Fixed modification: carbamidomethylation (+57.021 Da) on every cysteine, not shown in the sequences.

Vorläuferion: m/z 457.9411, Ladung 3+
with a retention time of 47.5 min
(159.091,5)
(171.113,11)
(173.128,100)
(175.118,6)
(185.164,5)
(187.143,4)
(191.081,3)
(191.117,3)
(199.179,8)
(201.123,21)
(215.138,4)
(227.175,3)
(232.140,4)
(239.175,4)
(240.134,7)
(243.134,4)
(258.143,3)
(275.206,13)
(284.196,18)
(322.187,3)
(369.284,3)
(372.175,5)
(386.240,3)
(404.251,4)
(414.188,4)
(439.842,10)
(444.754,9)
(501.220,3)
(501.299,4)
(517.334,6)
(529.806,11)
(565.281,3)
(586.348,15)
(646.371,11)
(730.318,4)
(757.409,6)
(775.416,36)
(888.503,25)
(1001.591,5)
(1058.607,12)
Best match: TVLGLIEELEKK
Probability correct: 99%
PTMs: none
Elemental formula: C62H110N14O20
Monoisotopic mass: 1370.8021 Da
Mass error: -0.4 ppm
Share of listed intensity explained: 85%
Backbone bonds with an ion: 9 of 11
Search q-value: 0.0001
Precursor neutral mass: 1370.801 Da
Residues whose order the peaks leave open: T1-V2
Assigned peaks:
(159.091,5) <n/a>
(171.113,11) <LG internal>
(173.128,100) <a2>
(175.118,6) <n/a>
(185.164,5) <n/a>
(187.143,4) <n/a>
(191.081,3) <n/a>
(191.117,3) <n/a>
(199.179,8) <LI-CO internal>
(201.123,21) <b2>
(215.138,4) <IE-CO internal>
(227.175,3) <LI internal>
(232.140,4) <n/a>
(239.175,4) <n/a>
(240.134,7) <EK-H2O internal>
(243.134,4) <IE internal>
(258.143,3) <EK internal>
(275.206,13) <y2>
(284.196,18) <LGL internal>
(322.187,3) <n/a>
(369.284,3) <n/a>
(372.175,5) <IEE internal>
(386.240,3) <y3-H2O>
(404.251,4) <y3>
(414.188,4) <n/a>
(439.842,10) <n/a>
(444.754,9) <y7++>
(501.220,3) <EELE internal>
(501.299,4) <y8++>
(517.334,6) <y4>
(529.806,11) <y9++>
(565.281,3) <n/a>
(586.348,15) <y10++>
(646.371,11) <y5>
(730.318,4) <n/a>
(757.409,6) <y6-H2O>
(775.416,36) <y6>
(888.503,25) <y7>
(1001.591,5) <y8>
(1058.607,12) <y9>

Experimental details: The sample originates from Nicotiana benthamiana. Conditions of this sample: material: leaf; treatment: biotin labelling; time: 2 h; extract: streptavidin enrichment of biotinylated proteins. The protease used was trypsin. Acquired on Q Exactive with HCD.